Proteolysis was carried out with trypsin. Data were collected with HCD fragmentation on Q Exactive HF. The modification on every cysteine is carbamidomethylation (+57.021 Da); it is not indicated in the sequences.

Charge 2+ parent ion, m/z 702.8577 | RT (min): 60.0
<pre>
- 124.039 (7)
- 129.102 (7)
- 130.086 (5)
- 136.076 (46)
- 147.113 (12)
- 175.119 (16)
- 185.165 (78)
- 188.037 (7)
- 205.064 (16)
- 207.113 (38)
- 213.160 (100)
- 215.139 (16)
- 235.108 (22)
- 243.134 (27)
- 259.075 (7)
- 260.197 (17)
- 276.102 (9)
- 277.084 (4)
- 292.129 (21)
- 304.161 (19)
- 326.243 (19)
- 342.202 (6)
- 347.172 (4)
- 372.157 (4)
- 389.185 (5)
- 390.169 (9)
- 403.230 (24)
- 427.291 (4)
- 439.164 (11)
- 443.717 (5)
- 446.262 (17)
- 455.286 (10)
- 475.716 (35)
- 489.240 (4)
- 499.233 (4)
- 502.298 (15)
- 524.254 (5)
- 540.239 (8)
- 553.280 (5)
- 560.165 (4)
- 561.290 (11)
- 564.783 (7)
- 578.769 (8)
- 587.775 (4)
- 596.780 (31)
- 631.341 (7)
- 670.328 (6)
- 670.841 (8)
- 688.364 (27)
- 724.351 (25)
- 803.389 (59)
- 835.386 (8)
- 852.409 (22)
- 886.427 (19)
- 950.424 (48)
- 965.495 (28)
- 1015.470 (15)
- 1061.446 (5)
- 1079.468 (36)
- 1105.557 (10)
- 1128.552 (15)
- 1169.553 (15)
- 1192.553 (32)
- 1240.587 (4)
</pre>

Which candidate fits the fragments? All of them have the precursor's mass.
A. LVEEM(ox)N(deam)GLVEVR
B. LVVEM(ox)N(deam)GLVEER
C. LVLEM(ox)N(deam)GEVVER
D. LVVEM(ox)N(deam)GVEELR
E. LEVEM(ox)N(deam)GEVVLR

C
Matching the b and y ions to the spectrum gives 7 for A, 5 for B, 16 for C, 4 for D and 3 for E.

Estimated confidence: 0.99
Assigned peaks: 213.160 = b2; 185.165 = a2; 803.389 = y7; 950.424 = y8; 1079.468 = y9; 475.716 = y8^2; 1192.553 = y10; 596.780 = y10^2; 688.364 = y6; 243.134 = internal-LE; 403.230 = y3; 326.243 = b3; 304.161 = y2; 886.427 = y8-CH4SO; 215.139 = internal-LE-CO; 175.119 = y1; 502.298 = y4; 1015.470 = y9-CH4SO; 1128.552 = y10-CH4SO; 455.286 = b4; 390.169 = internal-LEM(ox); 540.239 = y9^2; 564.783 = y10-CH4SO^2; 259.075 = internal-EM(ox)-H2O; 631.341 = y5; 342.202 = internal-VLE; 443.717 = y8-CH4SO^2; 277.084 = internal-EM(ox); 372.157 = internal-LEM(ox)-H2O; 489.240 = internal-VLEM(ox); 427.291 = a4; 587.775 = y10-H2O^2